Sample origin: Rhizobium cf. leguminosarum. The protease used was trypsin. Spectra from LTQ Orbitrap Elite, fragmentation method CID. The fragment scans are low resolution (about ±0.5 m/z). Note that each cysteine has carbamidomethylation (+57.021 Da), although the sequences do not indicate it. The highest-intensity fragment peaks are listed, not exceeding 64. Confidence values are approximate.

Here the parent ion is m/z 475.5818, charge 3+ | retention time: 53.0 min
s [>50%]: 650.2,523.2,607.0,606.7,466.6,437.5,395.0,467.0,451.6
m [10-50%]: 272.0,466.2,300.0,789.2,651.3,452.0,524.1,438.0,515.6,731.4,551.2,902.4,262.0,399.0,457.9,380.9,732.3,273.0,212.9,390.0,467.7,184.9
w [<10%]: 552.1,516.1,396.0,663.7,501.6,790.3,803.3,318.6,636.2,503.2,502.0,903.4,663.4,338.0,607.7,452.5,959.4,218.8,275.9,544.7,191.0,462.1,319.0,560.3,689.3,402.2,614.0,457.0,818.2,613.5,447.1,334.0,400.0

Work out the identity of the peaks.
b2 (212.9), y6^2 (318.6), y2 (338.0), y3 (395.0), y3 iso1 (396.0), b7^2 (451.6), y4 (466.2), b9^2 (515.6), y5 (523.2), y5 iso1 (524.1), y10^2 (607.0), y6 (636.2), y11^2 (663.7), b6 (789.2), b6 iso1 (790.3), b7 (902.4), b7 iso1 (903.4), b8 (959.4)

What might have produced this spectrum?
VLFHEYLGAGYR
Reliability: 99%